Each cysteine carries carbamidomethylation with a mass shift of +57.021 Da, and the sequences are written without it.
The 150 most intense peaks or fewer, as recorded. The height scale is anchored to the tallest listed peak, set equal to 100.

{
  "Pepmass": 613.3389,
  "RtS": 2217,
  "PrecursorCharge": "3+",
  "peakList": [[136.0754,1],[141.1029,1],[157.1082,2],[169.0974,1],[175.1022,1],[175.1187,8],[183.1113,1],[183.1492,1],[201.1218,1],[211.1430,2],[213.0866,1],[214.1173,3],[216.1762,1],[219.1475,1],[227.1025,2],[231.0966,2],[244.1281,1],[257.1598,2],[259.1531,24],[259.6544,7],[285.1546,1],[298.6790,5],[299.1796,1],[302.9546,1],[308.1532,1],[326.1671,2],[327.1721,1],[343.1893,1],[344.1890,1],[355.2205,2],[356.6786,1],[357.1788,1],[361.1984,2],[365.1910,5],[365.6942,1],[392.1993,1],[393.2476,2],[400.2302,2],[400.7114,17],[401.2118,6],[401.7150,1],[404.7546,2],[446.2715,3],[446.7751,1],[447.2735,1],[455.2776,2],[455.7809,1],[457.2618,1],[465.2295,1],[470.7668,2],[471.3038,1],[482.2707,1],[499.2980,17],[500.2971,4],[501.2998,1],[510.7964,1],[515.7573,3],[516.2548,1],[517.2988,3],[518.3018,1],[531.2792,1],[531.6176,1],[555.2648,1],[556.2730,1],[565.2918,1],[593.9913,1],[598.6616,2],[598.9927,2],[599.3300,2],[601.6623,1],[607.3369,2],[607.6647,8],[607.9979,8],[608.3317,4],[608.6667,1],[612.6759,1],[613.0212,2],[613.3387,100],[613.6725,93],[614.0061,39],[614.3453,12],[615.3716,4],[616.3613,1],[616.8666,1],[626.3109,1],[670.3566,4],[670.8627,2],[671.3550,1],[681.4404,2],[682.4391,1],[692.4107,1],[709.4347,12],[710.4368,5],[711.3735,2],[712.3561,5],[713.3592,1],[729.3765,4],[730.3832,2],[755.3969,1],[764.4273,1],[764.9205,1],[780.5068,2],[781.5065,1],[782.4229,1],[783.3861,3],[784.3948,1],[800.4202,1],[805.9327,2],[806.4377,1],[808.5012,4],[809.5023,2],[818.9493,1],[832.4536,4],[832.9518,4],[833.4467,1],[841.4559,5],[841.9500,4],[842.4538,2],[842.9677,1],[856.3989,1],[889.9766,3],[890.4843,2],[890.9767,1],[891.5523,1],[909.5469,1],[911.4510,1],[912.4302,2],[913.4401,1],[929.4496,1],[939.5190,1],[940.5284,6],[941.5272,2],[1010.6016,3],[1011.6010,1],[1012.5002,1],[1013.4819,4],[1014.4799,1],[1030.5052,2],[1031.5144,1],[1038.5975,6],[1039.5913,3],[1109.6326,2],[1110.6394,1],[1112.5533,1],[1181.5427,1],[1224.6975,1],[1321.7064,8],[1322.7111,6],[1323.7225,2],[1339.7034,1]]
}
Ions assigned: 141.10 int AP-CO; 157.11 y1-H2O; 169.10 int AP; 175.12 y1; 183.11 int VT-H2O; 183.15 int PL-CO; 201.12 int VT; 211.14 int PL; 213.09 int PD; 231.10 int TE; 244.13 int ATA; 259.15 y3^2+; 259.65 y3^2+ 13C; 298.68 b6^2+; 299.18 b6^2+ 13C; 308.15 y4-NH3^2+; 343.19 int WR; 355.22 b7^2+; 356.68 y5-NH3^2+; 357.18 y5-NH3^2+ 13C; 365.19 y5^2+; 365.69 y5^2+ 13C; 392.20 y6-NH3^2+; 400.23 b4; 400.71 y6^2+; 401.21 y6^2+ 13C; 401.72 y6^2+ 13C2; 404.75 b8^2+; 446.27 b9-H2O^2+; 446.78 b9-H2O^2+ 13C; 447.27 b9-H2O^2+ 13C2; 455.28 b9^2+; 455.78 b9^2+ 13C; 465.23 y7^2+; 471.30 a5; 482.27 b5-NH3; 499.30 b5; 500.30 b5 13C; 501.30 b5 13C2; 510.80 b10-H2O^2+; 515.76 y8^2+; 516.25 y8^2+ 13C; 517.30 y3; 518.30 y3 13C; 555.26 int PDWR; 556.27 int PDWR 13C; 565.29 y9^2+; 607.34 precursor-H2O^3+; 607.66 precursor-NH3^3+; 608.00 precursor-NH3^3+ 13C; 608.33 precursor-NH3^3+ 13C2; 608.67 precursor-NH3^3+ 13C3; 613.34 precursor^3+; 613.67 precursor^3+ 13C; 614.01 precursor^3+ 13C2; 614.35 precursor^3+ 13C3; 670.36 y11^2+; 670.86 y11^2+ 13C; 681.44 a7; 682.44 a7 13C; 692.41 b7-NH3; 709.43 b7; 710.44 b7 13C; 711.37 y5-H2O; 712.36 y5-NH3; 713.36 y5-NH3 13C; 729.38 y5; 730.38 y5 13C; 780.51 a8; 781.51 a8 13C; 783.39 y6-NH3; 784.39 y6-NH3 13C; 800.42 y6; 805.93 y14^2+; 806.44 y14^2+ 13C; 808.50 b8; 809.50 b8 13C; 832.45 b15^2+; 832.95 b15^2+ 13C; 833.45 b15^2+ 13C2; 841.46 y15^2+; 841.95 y15^2+ 13C; 842.45 y15^2+ 13C2; 891.55 b9-H2O; 909.55 b9; 911.45 y7-H2O; 912.43 y7-NH3; 913.44 y7-NH3 13C; 929.45 y7; 1010.60 a10; 1011.60 a10 13C; 1012.50 y8-H2O; 1013.48 y8-NH3; 1014.48 y8-NH3 13C; 1030.51 y8; 1031.51 y8 13C; 1038.60 b10; 1109.63 b11; 1110.64 b11 13C; 1112.55 y9-NH3; 1321.71 b13; 1322.71 b13 13C; 1323.72 b13 13C2; 1339.70 y11
Putative peptide: RATAVPLVTEAPDWRR
Conf.: 0.99
Other possibilities: nothing close
Formula: C81H132N26O23 | Calculated mass: 1836.9959 Da | Mass error: -0.5 ppm | Source protein: Phosphoenolpyruvate carboxykinase [GTP] (pckG, Q0RCJ7) | Protein positions: 421-436 | Protein's organism: Frankia alni | Neutral mass: 1836.995 Da

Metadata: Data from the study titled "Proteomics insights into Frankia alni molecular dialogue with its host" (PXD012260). Source organism: Frankia alni ACN14a. Proteomic profiling of the nitrogen-fixing actinobacterium Frankia alni ACN14a to define proteins involved in its molecular dialogue with its actinorhizal plant host. The sample: strain: ACN14a. Proteolysis: trypsin. Instrument of acquisition: Q Exactive.